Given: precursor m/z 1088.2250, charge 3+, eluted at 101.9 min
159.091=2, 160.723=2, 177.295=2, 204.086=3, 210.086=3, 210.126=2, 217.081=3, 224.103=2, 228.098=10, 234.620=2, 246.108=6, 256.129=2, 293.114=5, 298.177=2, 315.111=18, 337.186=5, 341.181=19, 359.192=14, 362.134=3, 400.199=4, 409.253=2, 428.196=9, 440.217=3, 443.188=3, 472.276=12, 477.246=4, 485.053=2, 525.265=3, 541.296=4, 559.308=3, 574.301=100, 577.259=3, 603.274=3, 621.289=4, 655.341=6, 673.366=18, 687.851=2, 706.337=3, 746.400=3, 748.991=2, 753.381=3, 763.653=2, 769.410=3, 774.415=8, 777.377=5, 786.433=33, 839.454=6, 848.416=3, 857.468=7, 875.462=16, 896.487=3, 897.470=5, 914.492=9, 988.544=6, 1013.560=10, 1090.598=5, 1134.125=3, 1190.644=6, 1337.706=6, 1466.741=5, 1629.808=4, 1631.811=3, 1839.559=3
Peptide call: (+57.02)-STLLSNLAGVYSEVAAYEFTTLTTVPGC(+57.02)IK
Estimated probability: 0.75
Other candidates: something unlisted (0.25)
Peak assignments: 217.081 [internal-SE] | 228.098 [b2-18] | 246.108 [b2] | 293.114 [internal-YE] | 298.177 [internal-TVP] | 315.111 [internal-PGC(+57.02)] | 337.186 [y6^2] | 341.181 [b3-18] | 359.192 [b3] | 428.196 [internal-PGC(+57.02)I] | 472.276 [b4] | 477.246 [y4] | 541.296 [b5-18] | 559.308 [b5] | 574.301 [y5] | 655.341 [b6-18] | 673.366 [y6] | 769.410 [b7-17] | 774.415 [y7] | 786.433 [b7] | 839.454 [b8-18] | 857.468 [b8] | 875.462 [y8] | 896.487 [b9-18] | 897.470 [b9-17] | 914.492 [b9] | 988.544 [y9] | 1013.560 [b10] | 1190.644 [y11] | 1337.706 [y12] | 1466.741 [y13] | 1629.808 [y14]

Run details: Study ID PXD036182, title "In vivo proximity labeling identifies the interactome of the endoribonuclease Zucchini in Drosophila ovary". Source species: Drosophila melanogaster. Proteins were subjected to digestion with trypsin. Acquisition details: instrument Orbitrap Eclipse, fragmentation HCD.